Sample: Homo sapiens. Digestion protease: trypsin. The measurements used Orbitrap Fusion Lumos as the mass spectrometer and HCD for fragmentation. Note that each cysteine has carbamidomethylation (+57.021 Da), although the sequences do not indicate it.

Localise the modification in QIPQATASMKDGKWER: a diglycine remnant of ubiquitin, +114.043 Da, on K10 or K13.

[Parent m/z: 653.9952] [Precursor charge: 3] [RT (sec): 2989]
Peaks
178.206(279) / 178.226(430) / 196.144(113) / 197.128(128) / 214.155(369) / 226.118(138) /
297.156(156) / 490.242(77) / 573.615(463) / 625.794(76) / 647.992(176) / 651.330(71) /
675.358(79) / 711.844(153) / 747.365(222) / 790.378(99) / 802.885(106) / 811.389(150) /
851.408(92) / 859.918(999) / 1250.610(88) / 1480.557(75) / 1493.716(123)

Evidence: y5+ at 675.358 and y6+ at 790.378. Fits K10. Does not fit K13. Answer: K10 (QIPQATASMK[+114.0429]DGKWER).

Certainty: near certain
Assignments: 214.155 = a2+; 226.118 = int. PQ; 297.156 = int. PQA; 490.242 = y3+; 573.615 = y14+++; 625.794 = y9++; 647.992 = parent-H2O+++; 675.358 = y5+; 711.844 = y11++; 747.365 = y12++; 790.378 = y6+; 802.885 = y13-NH3++; 811.389 = y13++; 851.408 = y14-NH3++; 859.918 = y14++; 1250.610 = y9+; 1493.716 = y12+